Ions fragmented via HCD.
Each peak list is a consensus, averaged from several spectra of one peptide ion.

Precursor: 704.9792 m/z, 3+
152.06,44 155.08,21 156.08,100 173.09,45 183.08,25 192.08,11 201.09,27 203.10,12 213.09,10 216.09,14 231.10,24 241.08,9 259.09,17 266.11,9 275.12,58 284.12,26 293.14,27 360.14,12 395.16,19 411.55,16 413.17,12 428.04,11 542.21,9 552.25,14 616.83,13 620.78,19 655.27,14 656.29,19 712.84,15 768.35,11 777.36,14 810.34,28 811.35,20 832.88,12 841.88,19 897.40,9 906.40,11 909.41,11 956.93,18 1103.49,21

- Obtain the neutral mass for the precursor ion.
  From (m/z − 1.00728) × 3 we get 2111.916 Da.

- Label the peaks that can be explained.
  156.08 y1+ | 293.14 y2+ | 810.34 y7+ | 909.41 y8+ | 1103.49 y10+ | 552.25 y10++ | 620.78 y11++ | 656.29 y12++ | 712.84 y13++ | 777.36 y14++ | 841.88 y15++ | 906.40 y16++ | 956.93 y17++ | 201.09 b2+ | 275.12 y2-H2O+ | 655.27 y6-H2O+ | 768.35 y14-H2O++ | 832.88 y15-H2O++ | 897.40 y16-H2O++ | 183.08 b2-H2O+ | 284.12 b3-H2O+ | 413.17 b4-H2O+ | 542.21 b5-H2O+ | 173.09 a2+ | 203.10 int TE-CO | 213.09 int TE-H2O | 231.10 int TE | 241.08 int EE-H2O | 259.09 int EE | 360.14 int TEE | 811.35 y7+ 13C

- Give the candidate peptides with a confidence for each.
  EATEEELAHGHVHGAHDHH
Conf.: confident, 99%